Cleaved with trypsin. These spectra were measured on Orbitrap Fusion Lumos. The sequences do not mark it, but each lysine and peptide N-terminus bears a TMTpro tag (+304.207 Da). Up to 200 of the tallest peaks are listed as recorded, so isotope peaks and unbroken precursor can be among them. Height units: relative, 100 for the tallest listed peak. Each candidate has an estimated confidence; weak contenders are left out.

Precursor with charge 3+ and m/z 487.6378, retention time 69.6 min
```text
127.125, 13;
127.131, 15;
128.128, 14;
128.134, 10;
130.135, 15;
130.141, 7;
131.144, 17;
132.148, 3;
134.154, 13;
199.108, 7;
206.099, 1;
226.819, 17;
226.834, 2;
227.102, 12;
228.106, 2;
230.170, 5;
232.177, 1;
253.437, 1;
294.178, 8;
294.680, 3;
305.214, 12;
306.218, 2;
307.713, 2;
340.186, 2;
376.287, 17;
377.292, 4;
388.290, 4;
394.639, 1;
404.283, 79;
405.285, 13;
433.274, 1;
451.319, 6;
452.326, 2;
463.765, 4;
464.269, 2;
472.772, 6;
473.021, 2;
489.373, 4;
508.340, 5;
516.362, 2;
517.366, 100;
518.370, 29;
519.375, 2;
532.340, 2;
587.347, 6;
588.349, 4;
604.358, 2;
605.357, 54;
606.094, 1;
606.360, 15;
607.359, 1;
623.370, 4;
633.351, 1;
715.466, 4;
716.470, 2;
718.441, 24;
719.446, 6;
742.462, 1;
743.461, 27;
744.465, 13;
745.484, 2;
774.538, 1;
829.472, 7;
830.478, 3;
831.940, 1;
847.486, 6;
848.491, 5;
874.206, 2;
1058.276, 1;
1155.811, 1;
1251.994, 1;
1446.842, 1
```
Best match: VLPELN(-nh3)GK (favoured)
Peak assignments:
127.125 → reporter ion
127.131 → reporter ion
128.128 → reporter ion
128.134 → reporter ion
130.135 → reporter ion
130.141 → reporter ion
131.144 → reporter ion
132.148 → reporter ion
134.154 → reporter ion
199.108 → internal-PE-CO
227.102 → internal-PE
228.106 → internal-PE 13C
305.214 → tag ion
306.218 → tag ion 13C
340.186 → internal-LPE
376.287 → a1+
377.292 → a1+ 13C
404.283 → b1+
405.285 → b1+ 13C
451.319 → y1+
452.326 → y1+ 13C
463.765 → y6-H2O++
464.269 → y6-H2O++ 13C
472.772 → y6++
489.373 → a2+
508.340 → y2+
517.366 → b2+
518.370 → b2+ 13C
519.375 → b2+ 13C2
587.347 → y3-H2O+
588.349 → y3-H2O+ 13C
605.357 → y3+
606.360 → y3+ 13C
607.359 → y3+ 13C2
715.466 → a4+
716.470 → a4+ 13C
718.441 → y4+
719.446 → y4+ 13C
743.461 → b4+
744.465 → b4+ 13C
829.472 → y5-H2O+
830.478 → y5-H2O+ 13C
847.486 → y5+
848.491 → y5+ 13C